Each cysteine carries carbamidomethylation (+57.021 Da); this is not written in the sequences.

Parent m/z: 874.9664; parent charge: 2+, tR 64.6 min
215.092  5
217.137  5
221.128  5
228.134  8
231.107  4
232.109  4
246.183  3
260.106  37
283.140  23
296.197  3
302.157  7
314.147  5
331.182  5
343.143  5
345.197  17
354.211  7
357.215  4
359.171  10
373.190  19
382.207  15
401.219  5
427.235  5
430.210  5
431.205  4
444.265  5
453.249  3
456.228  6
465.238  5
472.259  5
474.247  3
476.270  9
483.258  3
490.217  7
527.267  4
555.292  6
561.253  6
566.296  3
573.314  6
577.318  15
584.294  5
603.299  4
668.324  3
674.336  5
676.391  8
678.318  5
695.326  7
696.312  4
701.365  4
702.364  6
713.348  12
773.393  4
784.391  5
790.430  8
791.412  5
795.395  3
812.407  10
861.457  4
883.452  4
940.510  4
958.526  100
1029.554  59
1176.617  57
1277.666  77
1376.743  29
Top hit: AGMIVTFAPANVTTEVK
Estimated probability: 0.99
Mods: none
Calculated monoisotopic mass: 1747.9179 Da
Mass error: +0.2 ppm
Bonds covered: 12 of 16
Order taken from the database: A1-M3, T14-E15, V16-K17
Fragment annotation: [(958.53, "y9"), (1277.67, "y12"), (1029.55, "y10"), (1176.62, "y11"), (260.11, "b3"), (1376.74, "y13"), (283.14, "internal-PAN"), (373.19, "b4"), (345.20, "a4"), (382.21, "internal-PANV"), (577.32, "y5"), (476.27, "y4"), (790.43, "y7"), (676.39, "y6"), (573.31, "b6"), (702.36, "b7-18"), (555.29, "b6-18"), (472.26, "b5"), (444.27, "a5"), (401.22, "internal-GMIV"), (791.41, "b8"), (773.39, "b8-18"), (940.51, "y9-18"), (861.46, "y8"), (232.11, "a3"), (357.22, "y3-18"), (246.18, "y2"), (483.26, "internal-PANVT")]

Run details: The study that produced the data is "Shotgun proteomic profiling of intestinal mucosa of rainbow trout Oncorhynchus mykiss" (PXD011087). This sample is of Oncorhynchus mykiss origin. Sample conditions: material: posterior intestinal mucosa; treatment: Yersinia ruckeri biotype 1 (CSF007-82) bath exposure; time: 3 days post exposure; extract: FASP tryptic digest. Protease used: trypsin. Instrument used: TripleTOF 5600.